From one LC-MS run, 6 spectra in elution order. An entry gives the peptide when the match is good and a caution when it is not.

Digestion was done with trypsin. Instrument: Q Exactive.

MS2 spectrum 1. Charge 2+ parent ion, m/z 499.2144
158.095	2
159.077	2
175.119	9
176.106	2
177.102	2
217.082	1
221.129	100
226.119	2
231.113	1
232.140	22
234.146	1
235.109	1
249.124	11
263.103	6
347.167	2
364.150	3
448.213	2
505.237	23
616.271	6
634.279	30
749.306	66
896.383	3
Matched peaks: none made
Shortlist: no reliable match

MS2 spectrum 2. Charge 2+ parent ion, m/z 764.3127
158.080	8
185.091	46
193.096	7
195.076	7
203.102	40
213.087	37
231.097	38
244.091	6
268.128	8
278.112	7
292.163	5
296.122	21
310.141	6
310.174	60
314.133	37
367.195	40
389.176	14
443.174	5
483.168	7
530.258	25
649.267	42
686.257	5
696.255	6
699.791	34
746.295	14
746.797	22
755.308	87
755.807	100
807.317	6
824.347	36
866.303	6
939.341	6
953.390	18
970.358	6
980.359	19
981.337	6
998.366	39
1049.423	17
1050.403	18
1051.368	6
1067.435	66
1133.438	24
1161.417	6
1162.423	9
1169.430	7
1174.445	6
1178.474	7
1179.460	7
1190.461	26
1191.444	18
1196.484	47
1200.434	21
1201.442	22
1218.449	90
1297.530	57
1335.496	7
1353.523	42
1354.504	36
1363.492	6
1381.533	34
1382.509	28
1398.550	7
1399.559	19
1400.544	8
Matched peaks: 310.174 [y2], 367.195 [y3], 530.258 [y4], 953.390 [y8], 1067.435 [y9], 1196.484 [y10], 1297.530 [y11], 649.267 [y11 2+], 699.791 [y12 2+], 231.097 [b2], 998.366 [b9], 1161.417 [b10], 1218.449 [b11], 292.163 [y2-H2O], 1049.423 [y9-H2O], 1050.403 [y9-NH3], 1178.474 [y10-H2O], 1179.460 [y10-NH3], 213.087 [b2-H2O], 314.133 [b3-H2O], 443.174 [b4-H2O], 866.303 [b8-H2O], 980.359 [b9-H2O], 981.337 [b9-NH3], 1200.434 [b11-H2O], 1363.492 [b12-H2O], 203.102 [a2], 1133.438 [a10], 1190.461 [a11], 755.308 [parent-H2O 2+], 755.807 [parent-NH3 2+], 244.091 [internal EN], 278.112 [internal NY], 1201.442 [b11-H2O M+1]
Shortlist:
1. ETTENESANYGYK with a sodium ion in place of a proton (+21.982 Da) (unlocalised) (0.90)

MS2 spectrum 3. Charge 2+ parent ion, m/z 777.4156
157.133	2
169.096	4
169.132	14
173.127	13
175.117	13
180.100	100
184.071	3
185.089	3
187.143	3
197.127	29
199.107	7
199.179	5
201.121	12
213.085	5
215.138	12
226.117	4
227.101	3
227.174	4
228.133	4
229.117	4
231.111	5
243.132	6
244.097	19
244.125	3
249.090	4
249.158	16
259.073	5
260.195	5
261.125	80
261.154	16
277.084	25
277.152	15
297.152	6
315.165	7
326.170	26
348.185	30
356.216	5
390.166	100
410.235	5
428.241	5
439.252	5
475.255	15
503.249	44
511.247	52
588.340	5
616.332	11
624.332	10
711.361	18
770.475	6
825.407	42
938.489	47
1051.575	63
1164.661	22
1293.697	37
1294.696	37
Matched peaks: none made
Shortlist: unidentified

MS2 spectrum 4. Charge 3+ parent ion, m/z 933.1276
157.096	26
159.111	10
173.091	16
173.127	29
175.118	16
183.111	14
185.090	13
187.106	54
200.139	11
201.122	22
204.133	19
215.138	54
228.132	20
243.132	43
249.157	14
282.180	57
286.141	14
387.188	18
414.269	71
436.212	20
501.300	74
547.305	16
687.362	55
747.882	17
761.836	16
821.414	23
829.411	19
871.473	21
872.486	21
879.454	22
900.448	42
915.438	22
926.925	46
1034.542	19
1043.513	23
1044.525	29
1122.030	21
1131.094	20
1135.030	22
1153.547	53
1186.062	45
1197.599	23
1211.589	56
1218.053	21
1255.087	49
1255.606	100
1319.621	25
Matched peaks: 204.133 [y2], 159.111 [y3 2+], 414.269 [y4], 501.300 [y5], 687.362 [y7], 871.473 [y9], 1034.542 [y10], 1197.599 [y11], 187.106 [b2], 282.180 [b3-H2O], 228.132 [internal LGG]
Shortlist:
1. VSLETGM[Oxidation]TQLGGHC[Carbamidomethyl]IYYALADSPLGK (0.75)
2. VSLETGMTQLGGH[Oxidation]C[Carbamidomethyl]IYYALADSPLGK (0.10)
Same sequence; the site is what is uncertain.

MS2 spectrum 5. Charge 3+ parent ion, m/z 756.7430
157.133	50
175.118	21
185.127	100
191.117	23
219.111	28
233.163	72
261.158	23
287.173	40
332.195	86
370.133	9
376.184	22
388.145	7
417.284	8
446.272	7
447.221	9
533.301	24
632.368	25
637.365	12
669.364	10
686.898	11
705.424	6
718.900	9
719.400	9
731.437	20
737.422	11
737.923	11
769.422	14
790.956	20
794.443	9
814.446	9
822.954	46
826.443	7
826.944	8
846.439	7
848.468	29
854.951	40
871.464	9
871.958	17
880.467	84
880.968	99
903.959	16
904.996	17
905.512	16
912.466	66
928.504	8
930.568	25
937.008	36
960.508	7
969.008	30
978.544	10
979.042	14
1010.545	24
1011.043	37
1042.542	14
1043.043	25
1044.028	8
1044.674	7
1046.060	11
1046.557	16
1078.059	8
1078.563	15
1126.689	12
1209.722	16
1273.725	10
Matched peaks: 175.118 [y1], 446.272 [y4], 669.364 [y12 2+], 718.900 [y13 2+], 769.422 [y14 2+], 826.443 [y15 2+], 854.951 [y16 2+], 912.466 [y17 2+], 969.008 [y18 2+], 1042.542 [y19 2+], 1078.059 [y20 2+], 185.127 [b2], 332.195 [b3], 1273.725 [y12-CH4SO], 637.365 [y12-CH4SO 2+], 686.898 [y13-CH4SO 2+], 737.422 [y14-CH4SO 2+], 794.443 [y15-CH4SO 2+], 822.954 [y16-CH4SO 2+], 846.439 [y16-NH3 2+], 880.467 [y17-CH4SO 2+], 903.959 [y17-NH3 2+], 937.008 [y18-CH4SO 2+], 1010.545 [y19-CH4SO 2+], 1046.060 [y20-CH4SO 2+], 157.133 [a2], 376.184 [internal FLD], 388.145 [internal DGNT], 447.221 [internal AFLD], 719.400 [y13 2+ M+1], 737.923 [y14-CH4SO 2+ M+1], 826.944 [y15 2+ M+1], 880.968 [y17-CH4SO 2+ M+1], 1011.043 [y19-CH4SO 2+ M+1], 1043.043 [y19 2+ M+1], 1046.557 [y20-CH4SO 2+ M+1], 1078.563 [y20 2+ M+1]
Shortlist:
1. IAFLDGNTVM[Oxidation]M[Dioxidation]LGKVIATVAR (0.90)

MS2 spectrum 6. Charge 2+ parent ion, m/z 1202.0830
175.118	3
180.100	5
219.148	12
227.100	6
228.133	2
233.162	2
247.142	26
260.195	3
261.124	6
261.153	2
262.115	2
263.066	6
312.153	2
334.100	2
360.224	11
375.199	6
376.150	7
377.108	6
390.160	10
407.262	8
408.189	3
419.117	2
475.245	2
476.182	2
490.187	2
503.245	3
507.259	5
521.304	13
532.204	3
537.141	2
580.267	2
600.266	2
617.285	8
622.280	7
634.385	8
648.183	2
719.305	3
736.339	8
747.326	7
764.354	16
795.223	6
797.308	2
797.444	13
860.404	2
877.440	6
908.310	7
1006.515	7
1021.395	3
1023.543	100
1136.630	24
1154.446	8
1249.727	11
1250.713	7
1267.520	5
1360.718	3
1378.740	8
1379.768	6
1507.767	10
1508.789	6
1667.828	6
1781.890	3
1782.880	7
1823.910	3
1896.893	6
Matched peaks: none made
Shortlist: no peptide assigned